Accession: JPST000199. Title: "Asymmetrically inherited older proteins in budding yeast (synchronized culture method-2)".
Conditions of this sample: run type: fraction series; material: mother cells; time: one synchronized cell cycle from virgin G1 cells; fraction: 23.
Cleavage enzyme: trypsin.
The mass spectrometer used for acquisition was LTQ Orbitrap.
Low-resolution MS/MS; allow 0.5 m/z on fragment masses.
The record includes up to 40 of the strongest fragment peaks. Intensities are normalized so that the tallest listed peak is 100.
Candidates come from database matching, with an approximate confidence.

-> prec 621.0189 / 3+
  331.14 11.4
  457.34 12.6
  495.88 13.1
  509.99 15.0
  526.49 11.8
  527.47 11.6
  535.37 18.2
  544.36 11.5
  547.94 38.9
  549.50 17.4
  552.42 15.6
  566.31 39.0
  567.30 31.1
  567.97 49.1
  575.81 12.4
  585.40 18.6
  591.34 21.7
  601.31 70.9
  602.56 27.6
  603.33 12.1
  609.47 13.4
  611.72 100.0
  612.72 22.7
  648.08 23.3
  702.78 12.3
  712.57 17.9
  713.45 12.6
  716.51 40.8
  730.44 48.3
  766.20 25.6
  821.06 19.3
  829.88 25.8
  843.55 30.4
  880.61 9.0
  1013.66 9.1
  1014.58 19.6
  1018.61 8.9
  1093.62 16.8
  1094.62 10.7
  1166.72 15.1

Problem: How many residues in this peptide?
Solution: Its length is 18 residues.

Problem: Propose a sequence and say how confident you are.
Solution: AMQVHKPILLEGSPGVGK (confidence 0.99)

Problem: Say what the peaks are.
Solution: 457.34 -> y5, 544.36 -> y6, 601.31 -> y7, 730.44 -> y8, 843.55 -> y9, 535.37 -> y11++, 1166.72 -> y12, 648.08 -> y13++, 716.51 -> y14++, 766.20 -> y15++, 331.14 -> b3, 1018.61 -> b9, 509.99 -> b9++, 566.31 -> b10++, 702.78 -> b13++, 829.88 -> y16++ or b16++

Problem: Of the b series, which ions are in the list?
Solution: b3, b9, b10 and b13.

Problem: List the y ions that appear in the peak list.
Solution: y5, y6, y7, y8, y9, y11, y12, y13, y14 and y15.

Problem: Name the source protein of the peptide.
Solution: Midasin (MDN1, Q12019), residues 1736 to 1753.